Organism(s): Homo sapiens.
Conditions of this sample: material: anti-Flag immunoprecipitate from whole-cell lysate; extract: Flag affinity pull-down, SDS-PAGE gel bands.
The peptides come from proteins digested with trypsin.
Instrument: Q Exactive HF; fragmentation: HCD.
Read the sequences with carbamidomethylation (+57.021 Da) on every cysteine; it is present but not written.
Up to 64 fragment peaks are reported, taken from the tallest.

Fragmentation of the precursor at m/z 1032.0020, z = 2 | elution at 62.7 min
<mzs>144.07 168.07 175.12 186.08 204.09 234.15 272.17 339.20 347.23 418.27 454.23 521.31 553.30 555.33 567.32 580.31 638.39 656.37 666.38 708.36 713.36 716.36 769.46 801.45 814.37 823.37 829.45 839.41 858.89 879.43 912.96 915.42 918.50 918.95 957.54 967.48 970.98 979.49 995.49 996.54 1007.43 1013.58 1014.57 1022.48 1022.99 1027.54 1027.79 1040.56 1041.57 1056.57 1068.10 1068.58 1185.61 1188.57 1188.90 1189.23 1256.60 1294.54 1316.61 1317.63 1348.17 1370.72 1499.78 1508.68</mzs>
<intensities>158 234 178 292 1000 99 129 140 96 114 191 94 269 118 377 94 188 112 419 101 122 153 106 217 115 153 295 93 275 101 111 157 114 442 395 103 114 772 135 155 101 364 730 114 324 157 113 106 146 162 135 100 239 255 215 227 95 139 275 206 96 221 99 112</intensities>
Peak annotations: 234.15 [y2]; 347.23 [y3]; 418.27 [y4]; 555.33 [y5]; 656.37 [y6]; 769.46 [y7]; 814.37 [b15-H2O 2+]; 823.37 [b15 2+]; 858.89 [b16 2+]; 879.43 [y16 2+]; 915.42 [b17 2+]; 979.49 [y18-H2O 2+]; 1007.43 [b9]; 1022.99 [precursor-H2O 2+]; 1056.57 [y10]; 1185.61 [y11]; 1294.54 [b12]; 1370.72 [y13]; 1499.78 [y14]; 1508.68 [b14]
Proposed sequence: SAFEEEGKETADITHALSK
Reliability: 99%
Modifications: none | Precursor mass error: +1.9 ppm | Matched intensity: 27% | Cleavages seen: 11 of 18 | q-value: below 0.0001